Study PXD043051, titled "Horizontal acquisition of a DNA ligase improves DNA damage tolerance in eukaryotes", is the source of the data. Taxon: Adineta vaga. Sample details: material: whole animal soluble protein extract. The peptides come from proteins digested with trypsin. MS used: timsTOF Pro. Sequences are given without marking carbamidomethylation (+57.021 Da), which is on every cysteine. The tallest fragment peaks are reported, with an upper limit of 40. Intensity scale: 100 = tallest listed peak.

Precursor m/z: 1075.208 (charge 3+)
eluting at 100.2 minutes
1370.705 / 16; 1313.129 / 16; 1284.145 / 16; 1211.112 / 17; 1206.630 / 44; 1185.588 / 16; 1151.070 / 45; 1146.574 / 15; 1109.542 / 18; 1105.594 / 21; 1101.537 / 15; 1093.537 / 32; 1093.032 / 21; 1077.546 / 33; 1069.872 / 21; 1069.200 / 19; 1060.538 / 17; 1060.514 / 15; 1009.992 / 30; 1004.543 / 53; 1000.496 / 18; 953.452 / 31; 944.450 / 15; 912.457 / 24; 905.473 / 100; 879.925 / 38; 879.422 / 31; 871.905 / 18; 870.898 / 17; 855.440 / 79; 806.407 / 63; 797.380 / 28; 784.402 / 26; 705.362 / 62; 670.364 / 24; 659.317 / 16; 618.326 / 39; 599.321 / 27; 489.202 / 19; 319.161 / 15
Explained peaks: y3+ +DGK = 319.161, y5+ +WL = 618.326, y6+ +S = 705.362, y7+ +T = 806.407, y8+ +V = 905.473, y9+ +V = 1004.543, y10+ +T = 1105.594, y11+ +T = 1206.630, y18++ = 1000.496, y25++ = 1313.129, b6+ = 599.321, b7+ +A = 670.364, b8+ +N = 784.402, b9+ +A = 855.440, b10+ +G = 912.457, p-H2O+++ = 1069.200
Possible identities:
  PGLLSMANAGPNTNGSQFFITTVVTSWLDGK | 0.90
Formula: C144H223N37O45S
Calculated monoisotopic mass: 3222.6019 Da
Share of listed intensity explained: 54%
Precursor neutral mass: 3222.602 Da
Residues the ladder does not order: P1-M6, P11-T13, N14-I20, W27-L28, D29-K31